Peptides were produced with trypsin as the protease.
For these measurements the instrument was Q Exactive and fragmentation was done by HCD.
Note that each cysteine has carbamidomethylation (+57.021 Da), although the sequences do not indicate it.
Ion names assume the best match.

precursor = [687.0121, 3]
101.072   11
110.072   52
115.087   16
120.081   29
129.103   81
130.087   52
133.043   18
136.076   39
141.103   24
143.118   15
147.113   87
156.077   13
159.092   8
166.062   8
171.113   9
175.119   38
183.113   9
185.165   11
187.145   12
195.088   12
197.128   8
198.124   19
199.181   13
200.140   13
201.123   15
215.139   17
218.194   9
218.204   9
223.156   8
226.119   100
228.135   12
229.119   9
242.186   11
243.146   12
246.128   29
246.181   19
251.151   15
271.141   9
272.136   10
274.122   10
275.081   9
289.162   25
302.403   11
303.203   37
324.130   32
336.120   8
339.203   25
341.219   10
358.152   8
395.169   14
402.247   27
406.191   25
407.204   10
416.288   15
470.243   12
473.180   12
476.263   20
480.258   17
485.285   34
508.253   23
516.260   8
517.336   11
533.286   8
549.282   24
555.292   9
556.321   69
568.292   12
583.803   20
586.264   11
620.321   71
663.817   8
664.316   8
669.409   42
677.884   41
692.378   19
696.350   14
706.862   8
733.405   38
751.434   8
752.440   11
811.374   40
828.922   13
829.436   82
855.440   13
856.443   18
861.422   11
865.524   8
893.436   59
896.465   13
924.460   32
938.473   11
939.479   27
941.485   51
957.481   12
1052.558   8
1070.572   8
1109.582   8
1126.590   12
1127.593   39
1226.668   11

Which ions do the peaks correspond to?
101.072 = Imm-Q; 110.072 = Imm-H; 133.043 = Imm-C(cam); 136.076 = Imm-Y; 175.119 = y1; 198.124 = a2; 226.119 = b2; 272.136 = y2-NH3; 289.162 = y2; 336.120 = internal GYD; 339.203 = b3; 358.152 = internal HGY; 402.247 = y3; 406.191 = b7++; 473.180 = internal HGYD; 476.263 = b4; 485.285 = y4-CH4SO; 516.260 = b5-NH3; 533.286 = b5; 549.282 = y4; 556.321 = y5-CH4SO; 568.292 = y8++; 583.803 = b9++; 620.321 = y5; 663.817 = b10++; 664.316 = b10++ M+1; 669.409 = y6-CH4SO; 696.350 = b6; 733.405 = y6; 811.374 = b7; 829.436 = y7-CH4SO; 893.436 = y7; 896.465 = a8; 924.460 = b8

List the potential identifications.
PQIHGYDLK(+114.04)CLAM(+15.99)INR, 0.99

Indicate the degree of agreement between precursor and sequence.
The theoretical value, m/z 687.0119, yields a relative error of +0.3 ppm.

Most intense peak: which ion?
Ion: b2. m/z: 226.119. Corresponds to the first 2 residues (PQ), charge 1+.

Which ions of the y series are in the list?
y1, y2, y3, y4, y5, y6, y7 and y8.